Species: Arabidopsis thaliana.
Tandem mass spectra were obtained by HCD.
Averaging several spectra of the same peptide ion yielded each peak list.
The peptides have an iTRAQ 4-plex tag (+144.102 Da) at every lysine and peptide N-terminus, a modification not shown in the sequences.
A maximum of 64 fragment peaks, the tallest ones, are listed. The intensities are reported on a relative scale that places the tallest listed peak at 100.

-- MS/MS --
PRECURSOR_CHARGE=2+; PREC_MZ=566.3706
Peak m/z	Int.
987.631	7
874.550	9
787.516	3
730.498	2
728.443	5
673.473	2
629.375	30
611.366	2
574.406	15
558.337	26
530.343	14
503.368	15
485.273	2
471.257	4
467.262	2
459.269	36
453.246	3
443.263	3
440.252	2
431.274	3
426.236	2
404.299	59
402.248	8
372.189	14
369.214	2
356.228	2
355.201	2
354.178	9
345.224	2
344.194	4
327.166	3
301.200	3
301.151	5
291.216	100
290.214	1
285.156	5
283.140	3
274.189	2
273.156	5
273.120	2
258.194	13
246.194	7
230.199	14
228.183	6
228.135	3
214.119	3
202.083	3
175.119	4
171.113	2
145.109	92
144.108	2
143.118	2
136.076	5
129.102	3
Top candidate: LSGGVAVIK
Assignment confidence: low
Alternative assignments: LSGGVAVLK - low
Mass alone cannot separate the I and L versions.
Fragment matches (best match): 143.118 is VA-CO internal, 145.109 is intact tag, 171.113 is VA internal, 202.083 is SGG internal, 214.119 is GGV internal, 228.135 is GVA internal, 230.199 is a1, 258.194 is b1, 274.189 is y1-NH3, 285.156 is GGVA internal, 291.216 is y1, 301.151 is SGGV internal, 345.224 is b2, 402.248 is b3, 404.299 is y2, 431.274 is a4, 459.269 is b4, 503.368 is y3, 530.343 is a5, 558.337 is b5, 574.406 is y4, 611.366 is b6-H2O, 629.375 is b6, 673.473 is y5, 728.443 is b7, 730.498 is y6, 787.516 is y7, 874.550 is y8